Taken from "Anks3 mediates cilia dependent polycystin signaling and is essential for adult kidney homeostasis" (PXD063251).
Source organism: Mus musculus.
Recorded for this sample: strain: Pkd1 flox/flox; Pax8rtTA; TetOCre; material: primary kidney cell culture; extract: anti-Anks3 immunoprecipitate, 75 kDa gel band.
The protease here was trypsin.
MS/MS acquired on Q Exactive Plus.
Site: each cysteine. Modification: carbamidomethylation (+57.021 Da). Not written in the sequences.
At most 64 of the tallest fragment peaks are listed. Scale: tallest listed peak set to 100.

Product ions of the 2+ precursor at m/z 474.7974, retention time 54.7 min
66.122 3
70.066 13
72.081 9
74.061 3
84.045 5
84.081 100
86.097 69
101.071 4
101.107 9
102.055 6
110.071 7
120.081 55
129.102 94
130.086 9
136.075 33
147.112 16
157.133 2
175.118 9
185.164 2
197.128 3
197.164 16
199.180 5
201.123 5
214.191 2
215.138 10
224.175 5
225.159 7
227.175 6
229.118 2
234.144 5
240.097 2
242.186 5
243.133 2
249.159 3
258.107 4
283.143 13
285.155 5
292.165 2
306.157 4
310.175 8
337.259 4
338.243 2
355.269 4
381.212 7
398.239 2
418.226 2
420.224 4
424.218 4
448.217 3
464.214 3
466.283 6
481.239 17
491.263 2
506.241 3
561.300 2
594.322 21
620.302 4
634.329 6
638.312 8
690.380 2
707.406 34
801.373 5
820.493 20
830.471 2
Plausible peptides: {"KLILGNYK": "firm"}
Modified residues: none | Chemical formula: C45H77N11O11 | Intensity explained: 67% | Backbone bonds with an ion: 7 of 7 | From protein: Long-chain-fatty-acid--CoA ligase 4 (Acsl4, Q9QUJ7) | Residues: 117-124 | Species: Mus musculus | Measured neutral mass: 947.580 Da | Residues the ladder does not order: none
Identified fragments: immonium K-NH3 = 84.081; immonium L/I = 86.097; a1 = 101.107; y1-H2O = 129.102; y1-NH3 = 130.086; immonium Y = 136.075; y1 = 147.112; a2 = 214.191; b2-H2O = 224.175; b2-NH3 = 225.159; b2 = 242.186; internal-LGN = 285.155; y2-H2O = 292.165; y2 = 310.175; b3-H2O = 337.259; b3-NH3 = 338.243; b3 = 355.269; internal-ILGN = 398.239; y3 = 424.218; internal-LGNY = 448.217; y4-NH3 = 464.214; precursor-NH3^2 = 466.283; y4 = 481.239; y5 = 594.322; y6-NH3 = 690.380; y6 = 707.406; y7 = 820.493